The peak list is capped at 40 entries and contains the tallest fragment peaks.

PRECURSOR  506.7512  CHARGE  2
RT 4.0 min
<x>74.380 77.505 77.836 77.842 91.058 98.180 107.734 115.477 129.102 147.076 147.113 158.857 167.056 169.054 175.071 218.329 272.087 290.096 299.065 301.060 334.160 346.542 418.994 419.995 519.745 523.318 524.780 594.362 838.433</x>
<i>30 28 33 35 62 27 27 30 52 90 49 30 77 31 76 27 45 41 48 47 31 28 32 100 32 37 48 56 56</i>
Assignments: 147.113 (y1), 523.318 (y4), 594.362 (y5), 838.433 (y7), 175.071 (b2), 290.096 (b3), 129.102 (y1-H2O), 272.087 (b3-H2O), 147.076 (a2)
Proposed peptides:
1. SSDEAFTKK [99%]
Modifications: none | Precursor mass error: +0.5 ppm | Matched intensity: 38% | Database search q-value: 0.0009 | Source protein: Endoplasmic reticulum chaperone BIP (ASPBRDRAFT_42852, A0A1L9UIM5) | Location: 532-540 | Species: Aspergillus brasiliensis | Neutral mass: 1011.488 Da | Residues whose order the peaks leave open: F6-K8

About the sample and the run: The specimen is from Aspergillus brasiliensis CBS 101740. Recorded for this sample: strain: CBS 101740; material: conidia; treatment: pulsed light; dose: 1.24 J/cm2. The proteins had been digested by trypsin. For these measurements the instrument was Q Exactive HF.